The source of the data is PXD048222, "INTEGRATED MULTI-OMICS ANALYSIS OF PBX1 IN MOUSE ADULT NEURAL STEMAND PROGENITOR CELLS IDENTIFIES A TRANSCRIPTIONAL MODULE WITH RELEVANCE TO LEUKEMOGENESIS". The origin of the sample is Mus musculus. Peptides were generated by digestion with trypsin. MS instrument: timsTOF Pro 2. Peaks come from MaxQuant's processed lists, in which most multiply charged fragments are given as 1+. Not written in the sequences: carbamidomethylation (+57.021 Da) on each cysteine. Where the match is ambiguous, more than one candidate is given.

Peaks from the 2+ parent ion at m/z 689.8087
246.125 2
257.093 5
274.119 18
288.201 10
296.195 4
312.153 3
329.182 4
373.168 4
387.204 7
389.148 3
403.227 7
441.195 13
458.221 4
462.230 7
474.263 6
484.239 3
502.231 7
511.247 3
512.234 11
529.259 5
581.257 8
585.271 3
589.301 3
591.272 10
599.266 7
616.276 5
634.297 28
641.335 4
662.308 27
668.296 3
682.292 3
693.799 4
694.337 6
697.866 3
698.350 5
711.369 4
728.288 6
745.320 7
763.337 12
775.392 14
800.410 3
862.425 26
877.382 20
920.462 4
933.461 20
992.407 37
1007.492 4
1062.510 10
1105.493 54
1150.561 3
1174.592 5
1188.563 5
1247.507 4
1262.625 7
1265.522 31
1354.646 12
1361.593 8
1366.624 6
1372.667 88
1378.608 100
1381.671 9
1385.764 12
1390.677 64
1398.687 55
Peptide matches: {"LCLDNECADLR": "99%"}
Modified residues: only the fixed ones
Formula: C54H91N17O21S2
Matched intensity: 42%
Cleavages seen: 9 of 10
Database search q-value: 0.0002
Source protein: Microtubule cross-linking factor 2 (Mtcl2, E1U8D0)
Residues the ladder does not order: L10-R11
Peak identities: [(1378.608, "precursor"), (1105.493, "y9"), (992.407, "y8"), (1265.522, "y10"), (634.297, "y5"), (877.382, "y7"), (274.119, "b2"), (763.337, "y6"), (288.201, "y2"), (745.320, "b6"), (502.231, "b4"), (387.204, "b3"), (403.227, "y3"), (474.263, "y4"), (728.288, "b6-NH3"), (616.276, "b5"), (1247.507, "y10-H2O"), (373.168, "y6-H2O++"), (389.148, "int(CLD)"), (246.125, "a2")]